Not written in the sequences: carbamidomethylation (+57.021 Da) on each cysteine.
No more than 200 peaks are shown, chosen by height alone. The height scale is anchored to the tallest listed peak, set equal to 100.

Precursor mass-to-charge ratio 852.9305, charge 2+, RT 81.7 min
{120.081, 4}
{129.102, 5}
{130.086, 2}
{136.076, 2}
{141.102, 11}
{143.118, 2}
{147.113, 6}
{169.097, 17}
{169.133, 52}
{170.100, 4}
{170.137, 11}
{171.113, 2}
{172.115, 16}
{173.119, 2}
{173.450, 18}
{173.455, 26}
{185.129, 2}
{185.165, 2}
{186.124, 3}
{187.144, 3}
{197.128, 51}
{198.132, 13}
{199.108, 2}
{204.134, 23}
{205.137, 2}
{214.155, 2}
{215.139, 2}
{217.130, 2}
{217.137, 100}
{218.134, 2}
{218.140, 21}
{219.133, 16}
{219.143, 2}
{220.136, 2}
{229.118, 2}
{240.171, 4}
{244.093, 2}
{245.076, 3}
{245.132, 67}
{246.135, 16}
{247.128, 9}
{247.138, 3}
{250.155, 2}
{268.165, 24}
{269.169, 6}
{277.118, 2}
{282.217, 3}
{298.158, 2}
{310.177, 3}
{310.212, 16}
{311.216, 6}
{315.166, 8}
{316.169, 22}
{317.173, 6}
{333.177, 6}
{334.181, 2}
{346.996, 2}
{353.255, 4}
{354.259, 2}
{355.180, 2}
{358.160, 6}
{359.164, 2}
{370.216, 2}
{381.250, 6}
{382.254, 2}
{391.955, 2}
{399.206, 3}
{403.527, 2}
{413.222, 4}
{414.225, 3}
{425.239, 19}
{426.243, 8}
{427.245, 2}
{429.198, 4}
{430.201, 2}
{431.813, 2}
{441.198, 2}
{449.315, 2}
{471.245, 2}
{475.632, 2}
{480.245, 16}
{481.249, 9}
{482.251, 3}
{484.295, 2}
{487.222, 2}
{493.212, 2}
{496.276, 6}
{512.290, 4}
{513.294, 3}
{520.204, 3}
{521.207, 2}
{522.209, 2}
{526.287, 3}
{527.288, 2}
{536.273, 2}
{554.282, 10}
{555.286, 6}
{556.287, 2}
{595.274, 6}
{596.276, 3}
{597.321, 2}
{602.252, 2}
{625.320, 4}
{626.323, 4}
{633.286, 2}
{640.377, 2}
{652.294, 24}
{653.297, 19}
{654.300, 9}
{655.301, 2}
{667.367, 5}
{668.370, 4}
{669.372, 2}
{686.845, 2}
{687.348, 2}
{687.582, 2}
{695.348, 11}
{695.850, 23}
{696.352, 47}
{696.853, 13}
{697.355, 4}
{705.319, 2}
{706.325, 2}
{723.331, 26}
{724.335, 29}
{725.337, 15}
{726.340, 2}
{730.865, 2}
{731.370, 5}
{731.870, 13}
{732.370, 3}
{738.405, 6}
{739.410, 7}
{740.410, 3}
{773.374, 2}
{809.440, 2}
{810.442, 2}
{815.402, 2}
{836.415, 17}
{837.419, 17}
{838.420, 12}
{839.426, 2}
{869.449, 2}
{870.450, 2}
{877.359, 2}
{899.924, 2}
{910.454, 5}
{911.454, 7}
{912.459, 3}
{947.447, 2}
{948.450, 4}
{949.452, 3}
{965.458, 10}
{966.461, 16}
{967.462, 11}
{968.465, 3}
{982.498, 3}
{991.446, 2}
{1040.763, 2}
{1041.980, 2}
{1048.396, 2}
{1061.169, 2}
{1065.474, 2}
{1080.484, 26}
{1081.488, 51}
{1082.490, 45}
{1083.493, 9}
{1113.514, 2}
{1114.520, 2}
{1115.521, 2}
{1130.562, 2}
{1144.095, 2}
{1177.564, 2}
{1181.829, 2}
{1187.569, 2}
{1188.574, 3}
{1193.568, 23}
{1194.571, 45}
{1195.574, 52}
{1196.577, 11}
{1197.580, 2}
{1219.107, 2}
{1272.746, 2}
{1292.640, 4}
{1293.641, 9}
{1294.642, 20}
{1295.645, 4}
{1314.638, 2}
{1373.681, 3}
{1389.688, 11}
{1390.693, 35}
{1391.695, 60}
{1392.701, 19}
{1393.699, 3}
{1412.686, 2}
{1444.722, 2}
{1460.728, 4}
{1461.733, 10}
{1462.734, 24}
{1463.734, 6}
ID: MIAPVIDELAGDFEGK
Match confidence: very strong
Mods: none | Elemental formula: C76H121N17O25S | Theoretical neutral mass: 1703.8440 Da | Matched intensity: 40% | Bond coverage: 14 of 15 | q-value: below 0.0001 | Species: Sulfurospirillum multivorans | Measured neutral mass: 1703.846 Da | Residues whose order the peaks leave open: M1-I2
Fragment annotation: 120.081 is immonium F, 129.102 is y1-H2O, 130.086 is y1-NH3, 147.113 is y1, 186.124 is y2-H2O, 204.134 is y2, 205.137 is y2 iso1, 217.137 is a2, 218.140 is a2 iso1, 219.143 is a2 iso2, 244.093 is internal-AGD, 245.132 is b2, 246.135 is b2 iso1, 247.138 is b2 iso2, 268.165 is internal-APV, 269.169 is internal-APV iso1, 298.158 is b3-H2O, 310.212 is internal-PVI, 311.216 is internal-PVI iso1, 315.166 is y3-H2O, 316.169 is b3, 317.173 is b3 iso1, 333.177 is y3, 334.181 is y3 iso1, 358.160 is internal-IDE, 359.164 is internal-IDE iso1, 381.250 is internal-IAPV, 382.254 is internal-IAPV iso1, 413.222 is b4, 425.239 is internal-PVID, 426.243 is internal-PVID iso1, 427.245 is internal-PVID iso2, 429.198 is internal-DELA, 430.201 is internal-DELA iso1, 471.245 is internal-IDEL, 480.245 is y4, 481.249 is y4 iso1, 482.251 is y4 iso2, 484.295 is a5, 512.290 is b5, 513.294 is b5 iso1, 554.282 is internal-PVIDE, 555.286 is internal-PVIDE iso1, 556.287 is internal-PVIDE iso2, 595.274 is y5, 596.276 is y5 iso1, 652.294 is y6, 653.297 is y6 iso1, 654.300 is y6 iso2, 655.301 is y6 iso3, 667.367 is internal-PVIDEL, 695.348 is y13(2+), 705.319 is y7-H2O, 723.331 is y7, 730.865 is y14(2+), 836.415 is y8, 837.419 is y8 iso1, 838.420 is y8 iso2, 839.426 is y8 iso3, 869.449 is b8, 870.450 is b8 iso1, 947.447 is y9-H2O, 965.458 is y9, 1080.484 is y10, 1193.568 is y11, 1292.640 is y12, 1389.688 is y13, 1460.728 is y14

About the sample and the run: Species listed for the study: Sulfurospirillum multivorans and Sulfurospirillum cavolei NBRC 109482. Recorded for this sample: material: cells; extract: crude extract, short SDS gel cleanup. The proteins underwent trypsin digestion. Note that the data were acquired on Orbitrap Fusion with HCD fragmentation.